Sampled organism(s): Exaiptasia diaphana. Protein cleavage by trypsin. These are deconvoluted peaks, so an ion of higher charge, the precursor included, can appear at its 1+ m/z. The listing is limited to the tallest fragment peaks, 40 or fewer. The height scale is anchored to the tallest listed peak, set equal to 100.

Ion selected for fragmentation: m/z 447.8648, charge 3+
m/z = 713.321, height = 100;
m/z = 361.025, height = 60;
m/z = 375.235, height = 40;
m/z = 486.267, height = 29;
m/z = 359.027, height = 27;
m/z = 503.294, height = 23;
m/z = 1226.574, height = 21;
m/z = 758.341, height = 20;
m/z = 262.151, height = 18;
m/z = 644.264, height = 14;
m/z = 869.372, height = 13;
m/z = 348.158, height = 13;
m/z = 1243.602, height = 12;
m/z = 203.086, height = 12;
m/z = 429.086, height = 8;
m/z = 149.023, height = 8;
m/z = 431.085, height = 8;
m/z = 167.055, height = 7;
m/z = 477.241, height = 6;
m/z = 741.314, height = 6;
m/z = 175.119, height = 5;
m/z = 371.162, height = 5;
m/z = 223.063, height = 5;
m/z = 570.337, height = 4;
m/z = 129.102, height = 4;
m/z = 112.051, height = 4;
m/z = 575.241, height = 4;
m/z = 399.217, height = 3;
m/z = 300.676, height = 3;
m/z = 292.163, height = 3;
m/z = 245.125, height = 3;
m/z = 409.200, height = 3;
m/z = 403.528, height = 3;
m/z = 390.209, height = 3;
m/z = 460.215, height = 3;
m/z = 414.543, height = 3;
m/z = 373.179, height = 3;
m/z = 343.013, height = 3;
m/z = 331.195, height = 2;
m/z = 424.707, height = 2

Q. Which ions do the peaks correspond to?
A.
y1+: 175.119
y2+: 262.151
y3+: 375.235
y4+: 503.294
y5++: 300.676
b3+: 373.179
b4+: 460.215
b5+: 575.241
y2-NH3+: 245.125
y4-NH3+: 486.267
y5-NH3++: 292.163
b6-H3PO4+: 644.264
b7-H3PO4+: 741.314
b7-H3PO4++: 371.162
b8-H3PO4+: 869.372

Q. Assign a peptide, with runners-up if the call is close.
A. TRDSDS(ph)PQLSR [very strong, 99%]

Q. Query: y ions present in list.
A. y1, y2, y3, y4 and y5.

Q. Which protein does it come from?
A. Eukaryotic translation initiation factor 4E type 3 (A0A913XLX0), residues 29 to 39.

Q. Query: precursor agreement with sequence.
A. Referenced to the computed m/z of 447.8647, the error is +0.3 ppm.